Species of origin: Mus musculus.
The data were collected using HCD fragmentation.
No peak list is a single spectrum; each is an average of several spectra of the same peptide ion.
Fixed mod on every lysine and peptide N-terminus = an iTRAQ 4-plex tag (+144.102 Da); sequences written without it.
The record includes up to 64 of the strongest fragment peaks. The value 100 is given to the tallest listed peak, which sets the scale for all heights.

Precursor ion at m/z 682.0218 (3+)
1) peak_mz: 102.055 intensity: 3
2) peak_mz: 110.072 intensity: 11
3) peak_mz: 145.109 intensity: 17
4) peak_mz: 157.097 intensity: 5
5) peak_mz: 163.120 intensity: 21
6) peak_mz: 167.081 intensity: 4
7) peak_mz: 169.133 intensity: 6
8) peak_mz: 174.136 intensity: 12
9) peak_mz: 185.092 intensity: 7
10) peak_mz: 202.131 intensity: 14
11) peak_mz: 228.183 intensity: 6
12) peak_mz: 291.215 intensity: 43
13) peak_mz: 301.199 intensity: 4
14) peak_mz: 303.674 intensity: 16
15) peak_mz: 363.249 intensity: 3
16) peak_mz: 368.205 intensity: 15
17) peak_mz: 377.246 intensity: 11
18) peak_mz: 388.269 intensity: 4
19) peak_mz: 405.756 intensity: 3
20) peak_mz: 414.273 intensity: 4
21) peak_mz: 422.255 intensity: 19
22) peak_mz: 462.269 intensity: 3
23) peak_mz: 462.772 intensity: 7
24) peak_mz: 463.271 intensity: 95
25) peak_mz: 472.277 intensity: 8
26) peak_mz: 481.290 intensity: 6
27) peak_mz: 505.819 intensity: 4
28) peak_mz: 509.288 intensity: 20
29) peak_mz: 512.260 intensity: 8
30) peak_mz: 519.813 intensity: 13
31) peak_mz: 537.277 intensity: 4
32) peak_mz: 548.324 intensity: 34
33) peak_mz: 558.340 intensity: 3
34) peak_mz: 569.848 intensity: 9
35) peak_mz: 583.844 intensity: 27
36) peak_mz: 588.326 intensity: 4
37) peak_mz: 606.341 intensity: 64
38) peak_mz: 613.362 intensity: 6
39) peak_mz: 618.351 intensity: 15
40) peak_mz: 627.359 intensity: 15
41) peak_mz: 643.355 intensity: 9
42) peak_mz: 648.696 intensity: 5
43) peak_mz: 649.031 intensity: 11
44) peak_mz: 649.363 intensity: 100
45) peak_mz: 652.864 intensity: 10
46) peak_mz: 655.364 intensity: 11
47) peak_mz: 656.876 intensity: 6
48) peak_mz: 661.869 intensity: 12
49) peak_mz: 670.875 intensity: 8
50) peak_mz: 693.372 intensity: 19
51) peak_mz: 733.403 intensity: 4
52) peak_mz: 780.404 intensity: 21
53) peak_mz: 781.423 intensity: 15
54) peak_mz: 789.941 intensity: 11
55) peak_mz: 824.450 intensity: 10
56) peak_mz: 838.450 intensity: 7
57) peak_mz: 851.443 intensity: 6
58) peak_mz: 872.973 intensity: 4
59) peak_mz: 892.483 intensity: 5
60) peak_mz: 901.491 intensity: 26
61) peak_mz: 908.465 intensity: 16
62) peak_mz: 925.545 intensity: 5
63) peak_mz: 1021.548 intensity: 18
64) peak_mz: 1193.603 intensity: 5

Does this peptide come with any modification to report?
Yes, this peptide has phosphorylation on S3.

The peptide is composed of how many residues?
Its length is 16 residues.

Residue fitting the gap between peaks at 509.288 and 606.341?
gap=97.053; residue=proline (P); residue mass=97.053

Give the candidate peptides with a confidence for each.
#1 GPS[Phospho]LKGDLGASSPSMK - 0.99

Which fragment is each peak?
y_1 +K (291.215); y_2 +M (422.255); y_3 +S (509.288); y_4 +P (606.341); y_4^2 (303.674); y_5 +S (693.372); y_6 +S (780.404); y_9 +LGA (1021.548); y_12^2 +KGD (733.403); y_13^2 +L (789.941); b_1 +G (202.131); b_7^2 (512.260); y_4-H2O (588.326); y_13-NH3^2 (781.423); y_14-H3PO4^2 (824.450); y_15-H3PO4^2 (872.973); b_3-H3PO4 (368.205); b_4-H3PO4 (481.290); b_5-H3PO4^2 (377.246); b_6-H3PO4^2 (405.756); b_7-H3PO4^2 (463.271); b_8-H3PO4^2 (519.813); b_9-H3PO4^2 (548.324); b_10-H3PO4^2 (583.844); b_11-H3PO4^2 (627.359); b_12-H3PO4^2 (670.875); a_1 (174.136); prec-H3PO4^3 (649.363); int(SP-CO) (157.097); int(SP-H2O) (167.081); int(SP) (185.092); int(LKGD) (558.340); intact tag (145.109)

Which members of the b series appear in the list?
b1 and b7.

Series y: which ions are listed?
y1, y2, y3, y4, y5, y6, y9, y12 and y13.

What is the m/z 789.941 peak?
The peak at m/z 789.941 is y_13^2: the last 13 residues (LKGDLGASSPSMK), charge 2+.